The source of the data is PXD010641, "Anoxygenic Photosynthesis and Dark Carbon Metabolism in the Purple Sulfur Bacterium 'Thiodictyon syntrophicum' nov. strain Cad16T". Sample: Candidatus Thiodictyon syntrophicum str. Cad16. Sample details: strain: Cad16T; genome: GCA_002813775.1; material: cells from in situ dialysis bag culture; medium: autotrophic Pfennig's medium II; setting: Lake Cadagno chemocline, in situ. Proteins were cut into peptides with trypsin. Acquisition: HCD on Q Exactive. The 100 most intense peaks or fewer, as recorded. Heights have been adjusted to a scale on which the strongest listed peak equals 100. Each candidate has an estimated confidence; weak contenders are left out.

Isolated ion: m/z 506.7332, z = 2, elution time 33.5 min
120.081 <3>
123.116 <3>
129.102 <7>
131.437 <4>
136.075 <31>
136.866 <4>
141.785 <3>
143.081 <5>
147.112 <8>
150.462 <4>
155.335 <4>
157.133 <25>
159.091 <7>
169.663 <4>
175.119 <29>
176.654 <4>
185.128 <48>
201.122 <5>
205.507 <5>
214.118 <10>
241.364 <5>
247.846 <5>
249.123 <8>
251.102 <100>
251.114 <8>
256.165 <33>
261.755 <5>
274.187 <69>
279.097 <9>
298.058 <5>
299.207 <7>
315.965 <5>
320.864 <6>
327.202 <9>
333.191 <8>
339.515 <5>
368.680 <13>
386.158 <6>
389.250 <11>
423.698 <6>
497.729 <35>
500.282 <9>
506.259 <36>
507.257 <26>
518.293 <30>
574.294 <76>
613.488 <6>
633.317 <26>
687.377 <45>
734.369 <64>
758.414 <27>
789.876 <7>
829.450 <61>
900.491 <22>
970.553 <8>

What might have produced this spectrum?
DYTDETLR
Match confidence: near certain

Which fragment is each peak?
175.119 y1, 389.250 y3, 518.293 y4, 633.317 y5, 734.369 y6, 279.097 b2, 500.282 y4-H2O, 251.102 a2, 497.729 prec-H2O++, 136.075 Y immonium
Probably co-isolated: LAAALGQDVR, 2+, precursor 507.29. Ions: 185.128 b2, 256.165 b3, 274.187 y2, 327.202 b4, 574.294 y5, 687.377 y6, 758.414 y7, 829.450 y8, 900.491 y9